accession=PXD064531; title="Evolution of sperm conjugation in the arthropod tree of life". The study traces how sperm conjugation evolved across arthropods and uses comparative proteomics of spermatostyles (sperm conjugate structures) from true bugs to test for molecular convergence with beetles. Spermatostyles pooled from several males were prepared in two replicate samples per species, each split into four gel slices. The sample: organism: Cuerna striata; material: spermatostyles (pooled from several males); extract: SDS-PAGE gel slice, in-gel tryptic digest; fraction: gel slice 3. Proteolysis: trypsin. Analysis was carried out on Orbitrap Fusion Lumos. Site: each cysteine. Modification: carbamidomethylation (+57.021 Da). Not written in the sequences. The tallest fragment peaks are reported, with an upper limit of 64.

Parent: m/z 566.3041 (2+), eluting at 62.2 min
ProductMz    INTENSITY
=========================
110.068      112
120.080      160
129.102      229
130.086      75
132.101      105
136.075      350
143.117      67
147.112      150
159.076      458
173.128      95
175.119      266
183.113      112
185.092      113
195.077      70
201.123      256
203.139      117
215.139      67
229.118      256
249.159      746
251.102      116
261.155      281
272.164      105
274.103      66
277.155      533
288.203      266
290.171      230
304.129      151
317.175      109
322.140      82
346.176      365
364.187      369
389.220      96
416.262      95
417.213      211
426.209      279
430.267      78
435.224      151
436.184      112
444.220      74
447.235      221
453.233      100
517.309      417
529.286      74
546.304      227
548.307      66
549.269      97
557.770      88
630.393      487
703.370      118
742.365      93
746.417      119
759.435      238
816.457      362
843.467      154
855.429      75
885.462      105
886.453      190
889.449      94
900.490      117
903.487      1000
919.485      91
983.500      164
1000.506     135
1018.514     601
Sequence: LDSGELTQLR (prob. 0.99)
Monoisotopic mass: 1130.5932 Da
Precursor mass error: +0.4 ppm
Share of listed intensity explained: 34%
Bond coverage: 9 of 9
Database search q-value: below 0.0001
Protein match: Uncharacterized protein (g.12131, A0A1B6GCY9)
Protein positions: 42-51
Measured neutral mass: 1130.594 Da
Residues whose order the peaks leave open: none
What each peak is: y8 = 903.487, y9 = 1018.514, y5 = 630.393, y4 = 517.309, y7 = 816.457, y1 = 175.119, y2 = 288.203, b2 = 229.118, a2 = 201.123, y6 = 759.435, y9-H2O = 1000.506, y3 = 416.262, internal-SGE = 274.103